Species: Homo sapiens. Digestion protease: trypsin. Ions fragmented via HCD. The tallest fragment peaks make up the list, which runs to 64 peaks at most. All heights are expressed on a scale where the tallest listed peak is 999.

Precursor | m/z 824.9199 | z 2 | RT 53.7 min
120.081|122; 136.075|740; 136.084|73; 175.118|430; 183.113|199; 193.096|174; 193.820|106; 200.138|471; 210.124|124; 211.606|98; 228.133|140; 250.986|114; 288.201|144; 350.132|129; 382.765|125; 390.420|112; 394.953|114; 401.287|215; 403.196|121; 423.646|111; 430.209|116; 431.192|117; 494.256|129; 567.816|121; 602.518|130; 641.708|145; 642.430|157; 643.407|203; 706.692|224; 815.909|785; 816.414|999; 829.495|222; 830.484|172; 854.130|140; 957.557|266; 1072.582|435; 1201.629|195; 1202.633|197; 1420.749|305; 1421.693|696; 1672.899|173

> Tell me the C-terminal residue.
Arginine (R).

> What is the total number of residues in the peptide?
Its length is 13 residues.

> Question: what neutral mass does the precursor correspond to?
1647.825 Da [(m/z − 1.00728) × 2].

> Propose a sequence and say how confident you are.
  QVGYEDQWLQ(+0.98)LLR (high)

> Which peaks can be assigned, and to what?
136.075 [immonium Y] | 175.118 [y1] | 200.138 [a2] | 210.124 [b2-H2O] | 228.133 [b2] | 288.201 [y2] | 350.132 [int(GYE)] | 401.287 [y3] | 430.209 [b4-H2O] | 431.192 [b4-NH3] | 643.407 [y5] | 815.909 [prec-H2O²⁺] | 816.414 [prec-NH3²⁺] | 829.495 [y6] | 957.557 [y7] | 1072.582 [y8] | 1201.629 [y9] | 1202.633 [y9 iso1] | 1421.693 [y11]

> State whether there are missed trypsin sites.
No missed sites.

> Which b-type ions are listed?
b2.